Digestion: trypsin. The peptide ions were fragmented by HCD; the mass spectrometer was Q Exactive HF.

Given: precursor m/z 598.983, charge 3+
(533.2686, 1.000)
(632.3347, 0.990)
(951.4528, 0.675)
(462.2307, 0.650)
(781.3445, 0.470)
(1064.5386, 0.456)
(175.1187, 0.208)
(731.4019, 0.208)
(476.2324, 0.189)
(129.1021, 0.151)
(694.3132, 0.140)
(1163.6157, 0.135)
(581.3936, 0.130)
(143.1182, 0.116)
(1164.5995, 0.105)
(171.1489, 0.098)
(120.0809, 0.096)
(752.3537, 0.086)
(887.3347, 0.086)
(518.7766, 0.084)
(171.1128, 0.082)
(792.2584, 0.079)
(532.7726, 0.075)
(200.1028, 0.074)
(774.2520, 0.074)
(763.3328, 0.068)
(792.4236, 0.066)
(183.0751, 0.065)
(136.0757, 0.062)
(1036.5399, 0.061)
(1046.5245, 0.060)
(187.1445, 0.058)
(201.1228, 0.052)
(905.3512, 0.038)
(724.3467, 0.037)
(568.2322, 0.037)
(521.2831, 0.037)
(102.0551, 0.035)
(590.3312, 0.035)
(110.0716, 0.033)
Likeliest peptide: AQLAHSDLDLVVAGTER
Probability correct: 99%
Mods: none
Cleavages seen: 8 of 16
Order not shown by the fragments: A1-Q2, L3-H5, S6-D9, G14-E16
Matched peaks:
(533.2686, 1.000) "y5"
(632.3347, 0.990) "y6"
(951.4528, 0.675) "b9"
(462.2307, 0.650) "y4"
(781.3445, 0.470) "?"
(1064.5386, 0.456) "b10"
(175.1187, 0.208) "y1"
(731.4019, 0.208) "y7"
(476.2324, 0.189) "b9²⁺"
(129.1021, 0.151) "?"
(694.3132, 0.140) "?"
(1163.6157, 0.135) "b11"
(581.3936, 0.130) "?"
(143.1182, 0.116) "VA-CO internal"
(1164.5995, 0.105) "?"
(171.1489, 0.098) "?"
(120.0809, 0.096) "?"
(752.3537, 0.086) "?"
(887.3347, 0.086) "?"
(518.7766, 0.084) "?"
(171.1128, 0.082) "VA internal"
(792.2584, 0.079) "?"
(532.7726, 0.075) "b10²⁺"
(200.1028, 0.074) "b2"
(774.2520, 0.074) "?"
(763.3328, 0.068) "?"
(792.4236, 0.066) "?"
(183.0751, 0.065) "b2-NH3"
(136.0757, 0.062) "?"
(1036.5399, 0.061) "a10"
(1046.5245, 0.060) "b10-H2O"
(187.1445, 0.058) "?"
(201.1228, 0.052) "?"
(905.3512, 0.038) "?"
(724.3467, 0.037) "?"
(568.2322, 0.037) "?"
(521.2831, 0.037) "b5"
(102.0551, 0.035) "immonium E"
(590.3312, 0.035) "?"
(110.0716, 0.033) "immonium H"